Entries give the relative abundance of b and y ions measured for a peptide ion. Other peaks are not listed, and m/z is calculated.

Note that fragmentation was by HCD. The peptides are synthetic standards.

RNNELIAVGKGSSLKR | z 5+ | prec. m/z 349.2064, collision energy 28
175.119: 20.0 = y1 / 257.622: 2.0 = b4²⁺ / 271.151: 19.0 = b2 / 278.171: 3.0 = y8³⁺ / 303.214: 4.0 = y2 / 311.194: 7.0 = y9³⁺ / 324.195: 5.0 = y6²⁺ / 334.873: 29.0 = y10³⁺ / 372.568: 20.0 = y11³⁺ / 385.194: 50.0 = b3
388.243: 16.0 = y7²⁺ / 410.263: 2.0 = y12³⁺ / 416.298: 2.0 = y3 / 416.754: 85.0 = y8²⁺ / 466.288: 59.0 = y9²⁺ / 501.806: 100.0 = y10²⁺ / 503.330: 4.0 = y4 / 514.237: 26.0 = b4 / 558.348: 9.0 = y11²⁺ / 590.362: 6.0 = y5
627.321: 2.0 = b5 / 647.383: 38.0 = y6 / 775.478: 2.0 = y7 / 832.500: 14.0 = y8

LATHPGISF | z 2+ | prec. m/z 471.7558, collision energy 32
166.086: 100.0 = y1 / 185.128: 8.0 = b2 / 253.118: 29.0 = y2 / 289.158: 3.0 = b6²⁺ / 423.235: 16.0 = b4 / 520.288: 26.0 = b5 / 577.309: 10.0 = b6 / 690.393: 15.0 = b7 / 758.383: 8.0 = y7 / 777.425: 4.0 = b8
829.420: 11.0 = y8

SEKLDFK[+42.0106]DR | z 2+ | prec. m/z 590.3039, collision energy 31
175.119: 19.0 = y1 / 217.082: 8.0 = b2 / 290.146: 2.0 = y2 / 345.177: 7.0 = b3 / 458.261: 22.0 = b4 / 460.251: 9.0 = y3 / 482.267: 67.0 = y7²⁺ / 546.788: 3.0 = y8²⁺ / 573.288: 9.0 = b5 / 607.320: 46.0 = y4
720.356: 2.0 = b6 / 722.347: 100.0 = y5 / 835.431: 98.0 = y6 / 963.526: 29.0 = y7

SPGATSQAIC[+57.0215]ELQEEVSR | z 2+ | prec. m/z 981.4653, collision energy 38
175.119: 26.0 = y1 / 185.092: 30.0 = b2 / 242.114: 84.0 = b3 / 262.151: 21.0 = y2 / 313.151: 34.0 = b4 / 361.219: 25.0 = y3 / 414.198: 18.0 = b5 / 490.262: 34.0 = y4 / 501.230: 5.0 = b6 / 619.305: 23.0 = y5
629.289: 9.0 = b7 / 700.326: 9.0 = b8 / 747.363: 29.0 = y6 / 813.410: 4.0 = b9 / 860.447: 44.0 = y7 / 937.949: 1.0 = y17²⁺ / 989.490: 27.0 = y8 / 1102.483: 1.0 = b11 / 1149.521: 100.0 = y9 / 1262.604: 65.0 = y10
1333.642: 72.0 = y11 / 1461.700: 19.0 = y12 / 1548.732: 29.0 = y13 / 1649.780: 15.0 = y14 / 1777.839: 5.0 = y16

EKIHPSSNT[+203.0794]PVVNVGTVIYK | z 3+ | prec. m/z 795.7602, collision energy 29
147.113: 10.0 = y1 / 258.145: 6.0 = b2 / 310.176: 31.0 = y2 / 371.229: 9.0 = b3 / 423.260: 24.0 = y3 / 496.792: 5.0 = y9²⁺ / 508.288: 81.0 = b4 / 522.329: 10.0 = y4 / 594.853: 81.0 = y11²⁺ / 599.291: 9.0 = b9²⁺
605.341: 2.0 = b5 / 623.376: 9.0 = y5 / 647.817: 2.0 = b10²⁺ / 680.398: 100.0 = y6 / 697.352: 9.0 = b11²⁺ / 746.886: 2.0 = b12²⁺ / 779.466: 37.0 = y7 / 803.907: 4.0 = b13²⁺ / 853.441: 2.0 = b14²⁺ / 893.509: 90.0 = y8
932.476: 2.0 = b16²⁺ / 992.578: 76.0 = y9 / 1188.699: 57.0 = y11 / 1197.575: 19.0 = b9 / 1393.696: 8.0 = b11

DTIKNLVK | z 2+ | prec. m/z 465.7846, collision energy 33
147.113: 100.0 = y1 / 217.082: 31.0 = b2 / 246.181: 22.0 = y2 / 301.205: 3.0 = y5²⁺ / 330.166: 6.0 = b3 / 357.747: 18.0 = y6²⁺ / 359.265: 10.0 = y3 / 408.271: 25.0 = y7²⁺ / 458.261: 16.0 = b4 / 473.308: 34.0 = y4
572.304: 45.0 = b5 / 601.403: 78.0 = y5 / 685.388: 53.0 = b6 / 714.487: 42.0 = y6 / 784.456: 8.0 = b7 / 815.535: 2.0 = y7

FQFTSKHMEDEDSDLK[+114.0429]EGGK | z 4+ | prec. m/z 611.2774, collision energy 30
147.113: 18.0 = y1 / 204.134: 14.0 = y2 / 261.156: 54.0 = y3 / 276.134: 100.0 = b2 / 316.672: 10.0 = y5²⁺ / 373.214: 26.0 = y6²⁺ / 390.198: 82.0 = y4 / 423.203: 10.0 = b3 / 430.727: 6.0 = y7²⁺ / 474.243: 12.0 = y8²⁺
499.210: 8.0 = b12³⁺ / 504.242: 3.0 = b8²⁺ / 531.757: 3.0 = y9²⁺ / 568.577: 3.0 = y14³⁺ / 568.763: 3.0 = b9²⁺ / 626.277: 9.0 = b10²⁺ / 632.336: 91.0 = y5 / 640.286: 5.0 = y16³⁺ / 673.969: 9.0 = y17³⁺ / 684.970: 22.0 = b16³⁺
690.798: 10.0 = b11²⁺ / 718.313: 4.0 = y12²⁺ / 722.992: 50.0 = y18³⁺ / 745.420: 33.0 = y6 / 748.312: 44.0 = b12²⁺ / 765.999: 7.0 = b19³⁺ / 783.833: 8.0 = y13²⁺ / 791.828: 11.0 = b13²⁺ / 849.341: 92.0 = b14²⁺ / 852.362: 12.0 = y14²⁺
860.447: 23.0 = y7 / 905.883: 15.0 = b15²⁺ / 947.479: 16.0 = y8 / 959.926: 9.0 = y16²⁺ / 1010.450: 6.0 = y17²⁺ / 1026.952: 8.0 = b16²⁺ / 1062.506: 10.0 = y9

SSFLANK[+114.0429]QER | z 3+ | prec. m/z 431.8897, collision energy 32
175.071: 23.0 = b2 / 175.119: 30.0 = y1 / 304.162: 19.0 = y2 / 322.140: 8.0 = b3 / 337.683: 8.0 = y4²⁺ / 394.704: 8.0 = y5²⁺ / 430.223: 16.0 = y6²⁺ / 432.220: 68.0 = y3 / 435.224: 3.0 = b4 / 486.765: 13.0 = y7²⁺
560.299: 6.0 = y8²⁺ / 674.358: 33.0 = y4 / 788.401: 46.0 = y5 / 859.438: 100.0 = y6 / 972.522: 17.0 = y7

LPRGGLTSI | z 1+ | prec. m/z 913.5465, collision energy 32
211.144: 2.0 = b2 / 367.245: 13.0 = b3 / 424.267: 2.0 = b4 / 481.288: 1.0 = b5 / 547.309: 4.0 = y6 / 594.372: 3.0 = b6 / 695.420: 3.0 = b7 / 703.410: 16.0 = y7 / 782.452: 9.0 = b8 / 800.462: 100.0 = y8

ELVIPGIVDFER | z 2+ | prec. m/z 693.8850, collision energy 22
243.134: 10.0 = b2 / 342.202: 40.0 = b3 / 455.286: 19.0 = b4 / 466.745: 22.0 = y8²⁺ / 523.287: 10.0 = y9²⁺ / 665.325: 3.0 = y5 / 835.431: 3.0 = y7 / 932.484: 100.0 = y8 / 1045.568: 11.0 = y9 / 1144.636: 5.0 = y10

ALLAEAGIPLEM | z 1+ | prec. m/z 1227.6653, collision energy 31
185.128: 13.0 = b2 / 279.101: 12.0 = y2 / 298.213: 22.0 = b3 / 369.250: 16.0 = b4 / 392.185: 5.0 = y3 / 489.238: 87.0 = y4 / 498.292: 17.0 = b5 / 569.329: 14.0 = b6 / 602.322: 5.0 = y5 / 626.351: 100.0 = b7
739.435: 13.0 = b8 / 836.488: 2.0 = b9